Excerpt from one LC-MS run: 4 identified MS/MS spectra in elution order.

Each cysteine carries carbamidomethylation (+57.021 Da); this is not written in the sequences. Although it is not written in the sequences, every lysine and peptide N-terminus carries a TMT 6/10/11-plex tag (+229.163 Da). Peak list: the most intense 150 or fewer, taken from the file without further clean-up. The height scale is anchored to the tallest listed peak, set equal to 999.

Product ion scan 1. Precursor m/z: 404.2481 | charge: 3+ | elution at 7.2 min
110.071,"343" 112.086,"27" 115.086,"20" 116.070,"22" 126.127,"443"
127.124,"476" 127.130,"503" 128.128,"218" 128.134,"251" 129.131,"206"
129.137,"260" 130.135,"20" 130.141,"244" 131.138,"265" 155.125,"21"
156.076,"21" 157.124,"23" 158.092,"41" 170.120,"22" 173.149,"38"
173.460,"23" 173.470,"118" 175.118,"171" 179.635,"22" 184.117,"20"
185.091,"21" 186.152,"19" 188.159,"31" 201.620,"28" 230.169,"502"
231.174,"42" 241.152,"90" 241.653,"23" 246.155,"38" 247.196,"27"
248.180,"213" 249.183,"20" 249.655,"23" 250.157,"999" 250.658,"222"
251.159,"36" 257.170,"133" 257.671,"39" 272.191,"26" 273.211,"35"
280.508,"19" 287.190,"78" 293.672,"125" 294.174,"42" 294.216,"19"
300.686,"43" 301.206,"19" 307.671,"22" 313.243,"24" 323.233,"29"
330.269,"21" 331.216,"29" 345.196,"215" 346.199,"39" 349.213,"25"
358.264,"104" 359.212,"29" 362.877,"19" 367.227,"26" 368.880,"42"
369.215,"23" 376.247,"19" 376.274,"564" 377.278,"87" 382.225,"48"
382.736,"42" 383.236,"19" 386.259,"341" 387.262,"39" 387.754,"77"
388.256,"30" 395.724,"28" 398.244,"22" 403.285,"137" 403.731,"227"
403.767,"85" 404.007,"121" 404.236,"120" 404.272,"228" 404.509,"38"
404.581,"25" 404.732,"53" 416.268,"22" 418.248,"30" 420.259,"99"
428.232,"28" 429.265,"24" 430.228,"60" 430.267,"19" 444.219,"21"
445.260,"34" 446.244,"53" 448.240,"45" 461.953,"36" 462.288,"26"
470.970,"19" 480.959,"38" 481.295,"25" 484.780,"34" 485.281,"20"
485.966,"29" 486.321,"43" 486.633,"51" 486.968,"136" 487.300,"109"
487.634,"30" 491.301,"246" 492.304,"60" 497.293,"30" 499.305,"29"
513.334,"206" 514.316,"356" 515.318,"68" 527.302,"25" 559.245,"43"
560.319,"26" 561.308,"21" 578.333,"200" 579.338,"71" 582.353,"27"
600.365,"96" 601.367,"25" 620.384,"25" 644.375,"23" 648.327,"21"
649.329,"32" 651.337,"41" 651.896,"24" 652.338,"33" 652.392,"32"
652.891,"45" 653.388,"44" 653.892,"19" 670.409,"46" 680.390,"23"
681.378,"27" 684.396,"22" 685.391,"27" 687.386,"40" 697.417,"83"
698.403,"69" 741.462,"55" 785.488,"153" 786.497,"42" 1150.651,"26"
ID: GVQPSHK
ID confidence: 0.99
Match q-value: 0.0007
Taxon: Chaetomium thermophilum
Matched peaks: 376.274: y1 | 513.334: y2 | 257.170: y2(2+) | 600.365: y3 | 300.686: y3(2+) | 697.417: y4 | 349.213: y4(2+) | 287.190: b1 | 386.259: b2 | 514.316: b3 | 698.403: b5 | 582.353: y3-H2O | 497.293: b3-NH3 | 680.390: b5-H2O | 681.378: b5-NH3 | 358.264: a2 | 486.321: a3 | 670.409: a5 | 398.244: precursor-H2O(3+) | 110.071: H immonium | 230.169: tag ion | 126.127: reporter | 127.124: reporter | 127.130: reporter | 128.128: reporter | 128.134: reporter | 129.131: reporter | 129.137: reporter | 130.135: reporter | 130.141: reporter | 131.138: reporter | 231.174: tag ion 13C | 257.671: y2(2+) 13C | 377.278: y1 13C | 387.262: b2 13C | 515.318: b3 13C | 601.367: y3 13C

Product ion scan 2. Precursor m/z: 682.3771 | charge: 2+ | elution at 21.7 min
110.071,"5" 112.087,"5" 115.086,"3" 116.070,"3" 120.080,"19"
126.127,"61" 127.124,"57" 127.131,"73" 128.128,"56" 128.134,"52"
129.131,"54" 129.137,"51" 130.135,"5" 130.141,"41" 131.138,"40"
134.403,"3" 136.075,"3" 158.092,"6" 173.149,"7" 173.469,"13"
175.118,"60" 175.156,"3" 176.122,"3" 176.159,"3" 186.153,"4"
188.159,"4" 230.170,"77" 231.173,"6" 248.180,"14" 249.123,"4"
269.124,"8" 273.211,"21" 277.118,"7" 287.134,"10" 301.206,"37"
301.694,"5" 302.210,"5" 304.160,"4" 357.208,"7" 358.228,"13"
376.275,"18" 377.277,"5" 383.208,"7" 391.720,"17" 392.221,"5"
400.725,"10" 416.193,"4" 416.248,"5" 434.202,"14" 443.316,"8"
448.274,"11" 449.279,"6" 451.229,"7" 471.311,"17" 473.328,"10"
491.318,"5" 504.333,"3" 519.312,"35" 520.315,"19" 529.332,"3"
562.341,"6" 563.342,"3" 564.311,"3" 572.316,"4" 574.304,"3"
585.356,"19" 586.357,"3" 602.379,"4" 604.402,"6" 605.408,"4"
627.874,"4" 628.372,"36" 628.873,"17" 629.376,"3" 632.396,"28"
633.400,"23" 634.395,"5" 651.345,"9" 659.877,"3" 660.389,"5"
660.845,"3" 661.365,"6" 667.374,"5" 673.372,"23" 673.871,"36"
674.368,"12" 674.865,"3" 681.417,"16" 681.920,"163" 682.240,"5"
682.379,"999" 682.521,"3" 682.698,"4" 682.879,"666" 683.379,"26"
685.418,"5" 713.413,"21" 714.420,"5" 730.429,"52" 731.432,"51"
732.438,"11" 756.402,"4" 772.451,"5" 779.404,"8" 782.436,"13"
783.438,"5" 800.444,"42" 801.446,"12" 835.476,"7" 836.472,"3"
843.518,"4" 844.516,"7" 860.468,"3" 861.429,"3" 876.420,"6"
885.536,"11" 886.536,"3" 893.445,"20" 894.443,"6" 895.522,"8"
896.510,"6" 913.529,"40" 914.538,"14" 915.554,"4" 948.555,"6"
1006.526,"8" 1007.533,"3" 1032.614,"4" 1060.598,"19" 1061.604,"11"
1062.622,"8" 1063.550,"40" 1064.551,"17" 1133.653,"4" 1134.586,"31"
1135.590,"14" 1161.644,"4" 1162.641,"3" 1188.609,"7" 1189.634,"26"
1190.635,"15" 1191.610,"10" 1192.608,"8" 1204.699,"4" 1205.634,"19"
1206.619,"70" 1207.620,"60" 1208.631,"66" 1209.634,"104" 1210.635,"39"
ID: AGLNQSLFER
ID confidence: 0.99
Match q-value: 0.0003
Taxon: Chaetomium thermophilum
Matched peaks: 175.118: y1 | 304.160: y2 | 451.229: y3 | 564.311: y4 | 651.345: y5 | 779.404: y6 | 893.445: y7 | 1006.526: y8 | 1063.550: y9 | 301.206: b1 | 358.228: b2 | 471.311: b3 | 585.356: b4 | 713.413: b5 | 800.444: b6 | 913.529: b7 | 1060.598: b8 | 1189.634: b9 | 158.092: y1-NH3 | 287.134: y2-NH3 | 434.202: y3-NH3 | 876.420: y7-NH3 | 782.436: b6-H2O | 895.522: b7-H2O | 273.211: a1 | 443.316: a3 | 685.418: a5 | 772.451: a6 | 885.536: a7 | 1161.644: a9 | 673.372: precursor-H2O(2+) | 673.871: precursor-NH3(2+) | 682.379: precursor(2+) | 112.087: R-NH3 immonium | 120.080: F immonium | 230.170: tag ion | 126.127: reporter | 127.124: reporter | 127.131: reporter | 128.128: reporter | 128.134: reporter | 129.131: reporter | 129.137: reporter | 130.135: reporter | 130.141: reporter | 131.138: reporter | 176.122: y1 13C | 231.173: tag ion 13C | 302.210: b1 13C | 586.357: b4 13C | 674.368: precursor-NH3(2+) 13C | 674.865: precursor-NH3(2+) 13C2 | 682.879: precursor(2+) 13C | 683.379: precursor(2+) 13C2 | 714.420: b5 13C | 783.438: b6-H2O 13C | 801.446: b6 13C | 886.536: a7 13C | 894.443: y7 13C | 914.538: b7 13C | 1007.533: y8 13C | 1061.604: b8 13C | 1064.551: y9 13C | 1162.641: a9 13C | 1190.635: b9 13C
Apparently also in the isolation window: AFAIPAGEK (2+, m/z 681.41): 376.275: y1 | 448.274: b2 | 519.312: b3 | 562.341: y3 | 632.396: b4 | 730.429: y5

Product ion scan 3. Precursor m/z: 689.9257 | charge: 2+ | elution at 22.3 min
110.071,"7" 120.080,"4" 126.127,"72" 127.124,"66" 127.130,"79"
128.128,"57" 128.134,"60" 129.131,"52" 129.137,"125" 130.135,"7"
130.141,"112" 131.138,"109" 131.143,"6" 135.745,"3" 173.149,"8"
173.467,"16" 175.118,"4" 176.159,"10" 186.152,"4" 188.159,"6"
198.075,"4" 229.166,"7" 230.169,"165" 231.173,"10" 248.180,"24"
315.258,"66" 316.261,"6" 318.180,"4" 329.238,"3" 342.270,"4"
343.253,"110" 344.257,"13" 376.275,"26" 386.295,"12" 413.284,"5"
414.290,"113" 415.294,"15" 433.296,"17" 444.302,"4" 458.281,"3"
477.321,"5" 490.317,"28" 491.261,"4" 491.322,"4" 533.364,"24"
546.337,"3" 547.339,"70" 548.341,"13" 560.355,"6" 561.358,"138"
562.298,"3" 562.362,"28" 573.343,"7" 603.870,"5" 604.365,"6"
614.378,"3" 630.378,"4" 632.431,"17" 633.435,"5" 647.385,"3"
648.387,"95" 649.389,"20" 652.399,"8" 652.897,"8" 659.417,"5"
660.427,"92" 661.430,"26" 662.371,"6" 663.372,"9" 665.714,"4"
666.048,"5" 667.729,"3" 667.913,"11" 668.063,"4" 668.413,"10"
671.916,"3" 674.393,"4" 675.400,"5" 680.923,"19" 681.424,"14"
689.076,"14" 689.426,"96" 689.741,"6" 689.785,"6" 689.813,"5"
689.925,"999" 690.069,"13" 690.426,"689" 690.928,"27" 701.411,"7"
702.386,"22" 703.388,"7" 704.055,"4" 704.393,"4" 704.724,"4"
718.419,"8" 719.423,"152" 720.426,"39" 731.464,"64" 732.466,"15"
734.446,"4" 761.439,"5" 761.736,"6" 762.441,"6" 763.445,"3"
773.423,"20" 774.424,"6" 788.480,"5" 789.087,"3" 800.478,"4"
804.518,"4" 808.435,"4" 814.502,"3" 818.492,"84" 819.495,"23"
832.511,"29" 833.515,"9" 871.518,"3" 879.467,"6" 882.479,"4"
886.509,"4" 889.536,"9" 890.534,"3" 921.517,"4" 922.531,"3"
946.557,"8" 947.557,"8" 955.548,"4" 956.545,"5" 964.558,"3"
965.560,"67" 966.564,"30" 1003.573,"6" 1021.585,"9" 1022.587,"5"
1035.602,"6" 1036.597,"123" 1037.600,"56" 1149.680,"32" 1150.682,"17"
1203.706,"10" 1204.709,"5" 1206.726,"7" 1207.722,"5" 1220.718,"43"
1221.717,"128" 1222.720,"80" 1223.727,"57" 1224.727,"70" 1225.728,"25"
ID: IAFVATGGGK
ID confidence: 0.99
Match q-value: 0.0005
Taxon: Chaetomium thermophilum
Matched peaks: 376.275: y1 | 433.296: y2 | 490.317: y3 | 547.339: y4 | 648.387: y5 | 719.423: y6 | 818.492: y7 | 965.560: y8 | 1036.597: y9 | 343.253: b1 | 414.290: b2 | 561.358: b3 | 660.427: b4 | 731.464: b5 | 832.511: b6 | 889.536: b7 | 946.557: b8 | 1003.573: b9 | 630.378: y5-H2O | 701.411: y6-H2O | 800.478: y7-H2O | 814.502: b6-H2O | 871.518: b7-H2O | 315.258: a1 | 386.295: a2 | 533.364: a3 | 632.431: a4 | 804.518: a6 | 680.923: precursor-H2O(2+) | 689.925: precursor(2+) | 318.180: internal-AFV | 120.080: F immonium | 230.169: tag ion | 126.127: reporter | 127.124: reporter | 127.130: reporter | 128.128: reporter | 128.134: reporter | 129.131: reporter | 129.137: reporter | 130.135: reporter | 130.141: reporter | 131.138: reporter | 131.143: reporter | 231.173: tag ion 13C | 316.261: a1 13C | 344.257: b1 13C | 415.294: b2 13C | 491.322: y3 13C | 548.341: y4 13C | 562.362: b3 13C | 633.435: a4 13C | 649.389: y5 13C | 661.430: b4 13C | 681.424: precursor-H2O(2+) 13C | 690.426: precursor(2+) 13C | 690.928: precursor(2+) 13C2 | 720.426: y6 13C | 732.466: b5 13C | 819.495: y7 13C | 833.515: b6 13C | 890.534: b7 13C | 947.557: b8 13C | 966.564: y8 13C | 1037.600: y9 13C

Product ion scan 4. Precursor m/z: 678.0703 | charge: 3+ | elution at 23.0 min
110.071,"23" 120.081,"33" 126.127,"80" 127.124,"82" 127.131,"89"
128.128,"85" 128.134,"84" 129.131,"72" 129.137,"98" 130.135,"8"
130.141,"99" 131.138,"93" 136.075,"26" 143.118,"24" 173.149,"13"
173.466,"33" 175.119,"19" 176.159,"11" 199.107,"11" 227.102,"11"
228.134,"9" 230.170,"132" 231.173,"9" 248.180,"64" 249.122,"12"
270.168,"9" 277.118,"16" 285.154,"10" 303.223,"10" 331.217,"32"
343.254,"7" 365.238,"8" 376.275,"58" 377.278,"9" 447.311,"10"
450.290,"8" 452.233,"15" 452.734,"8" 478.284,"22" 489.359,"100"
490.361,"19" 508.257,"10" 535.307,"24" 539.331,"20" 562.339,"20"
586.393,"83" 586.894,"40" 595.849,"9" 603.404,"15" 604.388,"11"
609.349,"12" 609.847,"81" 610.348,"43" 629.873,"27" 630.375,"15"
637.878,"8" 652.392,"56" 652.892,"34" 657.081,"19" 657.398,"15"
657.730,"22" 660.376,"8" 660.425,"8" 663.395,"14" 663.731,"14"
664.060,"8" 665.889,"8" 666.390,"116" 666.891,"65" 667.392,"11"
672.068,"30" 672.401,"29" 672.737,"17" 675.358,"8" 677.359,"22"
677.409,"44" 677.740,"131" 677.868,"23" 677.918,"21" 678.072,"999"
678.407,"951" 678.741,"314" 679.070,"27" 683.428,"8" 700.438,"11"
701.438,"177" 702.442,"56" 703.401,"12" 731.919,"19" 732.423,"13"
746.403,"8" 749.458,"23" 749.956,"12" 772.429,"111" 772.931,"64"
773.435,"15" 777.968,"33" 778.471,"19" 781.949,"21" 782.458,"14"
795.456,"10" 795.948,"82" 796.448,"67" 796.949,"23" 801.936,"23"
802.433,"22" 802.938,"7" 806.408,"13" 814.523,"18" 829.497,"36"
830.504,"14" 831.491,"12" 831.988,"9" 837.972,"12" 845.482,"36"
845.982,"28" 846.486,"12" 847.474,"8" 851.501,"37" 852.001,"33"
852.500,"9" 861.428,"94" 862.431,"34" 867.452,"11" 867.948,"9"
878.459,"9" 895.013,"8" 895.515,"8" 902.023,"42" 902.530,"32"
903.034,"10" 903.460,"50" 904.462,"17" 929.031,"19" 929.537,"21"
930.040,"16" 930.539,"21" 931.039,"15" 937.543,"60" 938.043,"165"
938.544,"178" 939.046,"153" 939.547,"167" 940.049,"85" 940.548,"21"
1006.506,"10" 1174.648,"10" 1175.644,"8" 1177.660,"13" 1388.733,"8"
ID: TFGPNDKIPDLK
ID confidence: 0.99
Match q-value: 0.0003
Taxon: Chaetomium thermophilum
Matched peaks: 376.275: y1 | 489.359: y2 | 604.388: y3 | 701.438: y4 | 814.523: y5 | 586.393: y6(2+) | 749.458: y9(2+) | 777.968: y10(2+) | 851.501: y11(2+) | 331.217: b1 | 478.284: b2 | 535.307: b3 | 746.403: b5 | 861.428: b6 | 609.847: b7(2+) | 666.390: b8(2+) | 772.429: b10(2+) | 683.428: y4-H2O | 303.223: a1 | 450.290: a2 | 672.068: precursor-H2O(3+) | 678.072: precursor(3+) | 120.081: F immonium | 230.170: tag ion | 126.127: reporter | 127.124: reporter | 127.131: reporter | 128.128: reporter | 128.134: reporter | 129.131: reporter | 129.137: reporter | 130.135: reporter | 130.141: reporter | 131.138: reporter | 231.173: tag ion 13C | 377.278: y1 13C | 490.361: y2 13C | 586.894: y6(2+) 13C | 610.348: b7(2+) 13C | 666.891: b8(2+) 13C | 667.392: b8(2+) 13C2 | 672.401: precursor-H2O(3+) 13C | 672.737: precursor-H2O(3+) 13C2 | 678.407: precursor(3+) 13C | 678.741: precursor(3+) 13C2 | 679.070: precursor(3+) 13C3 | 702.442: y4 13C | 749.956: y9(2+) 13C | 772.931: b10(2+) 13C | 773.435: b10(2+) 13C2 | 778.471: y10(2+) 13C | 852.001: y11(2+) 13C | 852.500: y11(2+) 13C2 | 862.431: b6 13C

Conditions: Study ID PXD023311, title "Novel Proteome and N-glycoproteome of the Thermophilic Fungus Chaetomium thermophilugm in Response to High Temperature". The specimen is from Thermochaetoides thermophila. The sample: strain: CGMCC 3.17990; material: mycelium; medium: CCM medium; time: 3 days growth; temperature: 30, 50 and 55 °C mixed in one TMT set; fraction: 11. The peptides result from digestion with trypsin. MS instrument: Q Exactive Plus | fragmentation: HCD.